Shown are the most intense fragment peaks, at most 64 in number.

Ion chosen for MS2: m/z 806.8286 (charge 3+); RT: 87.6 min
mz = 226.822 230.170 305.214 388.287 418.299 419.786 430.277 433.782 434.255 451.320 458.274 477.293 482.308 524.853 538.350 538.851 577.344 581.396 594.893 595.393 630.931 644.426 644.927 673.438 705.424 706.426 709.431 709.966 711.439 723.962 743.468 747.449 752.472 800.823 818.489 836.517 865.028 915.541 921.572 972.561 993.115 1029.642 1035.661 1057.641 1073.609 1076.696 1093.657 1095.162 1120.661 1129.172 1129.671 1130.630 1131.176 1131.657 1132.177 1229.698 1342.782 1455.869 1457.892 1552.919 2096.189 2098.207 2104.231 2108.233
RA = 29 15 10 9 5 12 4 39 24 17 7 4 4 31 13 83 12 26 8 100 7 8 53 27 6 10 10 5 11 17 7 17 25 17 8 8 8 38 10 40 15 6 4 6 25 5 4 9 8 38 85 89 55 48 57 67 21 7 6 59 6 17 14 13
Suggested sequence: (+304.21)-EK(+304.21)PLIVGTGPAGLFAALR
Est. probability: 99%
Formula: C100[13C]14H190N24[15N]4O28
Calculated mass: 2417.4655 Da
Precursor mass error: -0.7 ppm
Intensity explained: 59%
Backbone bonds with an ion: 14 of 17
Protein: Uncharacterized FAD-dependent dehydrogenase (Bd1860, Q6MLZ3)
Observed mass: 2417.464 Da
Order taken from the database: A15-R18
Assigned peaks:
intact tag 305.214
y4 430.277
b2^2 433.782
b1 434.255
y9^2 458.274
b3^2 482.308
b4^2 538.851
y5 577.344
b5^2 595.393
b6^2 644.927
b7^2 673.438
b8^2 723.962
b9-H2O^2 743.468
y7 747.449
b9^2 752.472
parent-H2O^3 800.823
y8 818.489
b11^2 836.517
b12^2 865.028
y9 915.541
b13^2 921.572
y10 972.561
y17^2 993.115
y11 1073.609
b4 1076.696
y12 1130.630
y13 1229.698
y14 1342.782
y15 1455.869
y16 1552.919

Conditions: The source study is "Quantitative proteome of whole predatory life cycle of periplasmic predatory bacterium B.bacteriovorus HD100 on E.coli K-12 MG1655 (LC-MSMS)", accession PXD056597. The sample is from Bdellovibrio bacteriovorus HD100. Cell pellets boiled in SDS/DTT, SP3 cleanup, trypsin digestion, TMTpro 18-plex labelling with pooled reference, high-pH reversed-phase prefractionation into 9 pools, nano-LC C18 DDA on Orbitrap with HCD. Conditions of this sample: strain: HD100 and K-12 MG1655; material: cell pellet; genotype: wild type; medium: Ca/HEPES buffer. Peptides were produced with trypsin as the protease. Acquired on Orbitrap Fusion Lumos.